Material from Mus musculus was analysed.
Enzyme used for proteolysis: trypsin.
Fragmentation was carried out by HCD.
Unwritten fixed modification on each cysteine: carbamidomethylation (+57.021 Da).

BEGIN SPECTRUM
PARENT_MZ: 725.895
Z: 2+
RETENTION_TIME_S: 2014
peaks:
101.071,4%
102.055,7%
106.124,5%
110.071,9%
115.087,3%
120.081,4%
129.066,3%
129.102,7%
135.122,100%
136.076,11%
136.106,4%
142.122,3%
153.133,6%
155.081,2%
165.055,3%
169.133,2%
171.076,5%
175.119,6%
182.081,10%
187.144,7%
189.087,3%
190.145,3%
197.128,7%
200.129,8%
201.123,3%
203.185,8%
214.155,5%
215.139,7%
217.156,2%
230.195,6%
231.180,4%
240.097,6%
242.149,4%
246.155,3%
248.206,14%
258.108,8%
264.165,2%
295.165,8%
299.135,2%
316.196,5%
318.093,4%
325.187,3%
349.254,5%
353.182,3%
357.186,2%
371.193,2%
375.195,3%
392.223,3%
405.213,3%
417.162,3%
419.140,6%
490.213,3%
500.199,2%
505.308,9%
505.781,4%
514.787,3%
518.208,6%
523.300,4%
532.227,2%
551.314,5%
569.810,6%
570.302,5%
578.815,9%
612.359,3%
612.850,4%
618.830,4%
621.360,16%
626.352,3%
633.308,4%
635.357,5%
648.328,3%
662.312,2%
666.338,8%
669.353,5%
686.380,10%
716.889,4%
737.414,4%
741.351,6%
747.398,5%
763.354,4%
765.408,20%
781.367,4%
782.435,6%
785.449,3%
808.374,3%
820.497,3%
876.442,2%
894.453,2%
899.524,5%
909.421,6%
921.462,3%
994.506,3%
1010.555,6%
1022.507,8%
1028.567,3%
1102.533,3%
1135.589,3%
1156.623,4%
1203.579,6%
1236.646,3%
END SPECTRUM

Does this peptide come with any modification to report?
Yes, as follows: a heavy SILAC label on K7 and a heavy SILAC label on K12.

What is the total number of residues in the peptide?
The peptide has 12 residues.

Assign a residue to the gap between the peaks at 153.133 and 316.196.
They sit 163.063 apart, and that matches tyrosine (Y) (residue mass 163.063).

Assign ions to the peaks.
y1 +K[Label:13C(6)] at 153.133, y2 +Y at 316.196, y5 +EQI at 686.380, y6 +K[Label:13C(6)] at 820.497, y10 at 1236.646, y10^2 at 618.830, y11^2 +T at 669.353, b2 +LT at 215.139, b5 +SDD at 532.227, b7 +VK[Label:13C(6)] at 765.408, b8 +E at 894.453, b9 +Q at 1022.507, b10 +I at 1135.589, y1-H2O at 135.122, y1-NH3 at 136.106, b2-H2O at 197.128, b7-H2O at 747.398, b8-H2O at 876.442, a2 at 187.144, a7 at 737.414, precursor-H2O^2 at 716.889, imm(Q) at 101.071, imm(E) at 102.055, imm(Y) at 136.076

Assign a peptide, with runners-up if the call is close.
LTSDDVK[Label:13C(6)]EQIYK[Label:13C(6)]
Probability correct: 99%
Lower-ranked matches: none in contention

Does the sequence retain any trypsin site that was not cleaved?
No site was missed.

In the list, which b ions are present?
b2, b5, b7, b8, b9 and b10.

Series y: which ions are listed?
y1, y2, y5, y6, y10 and y11.

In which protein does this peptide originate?
Small ribosomal subunit protein uS15 (Rps13, P62301), residues 28 to 39.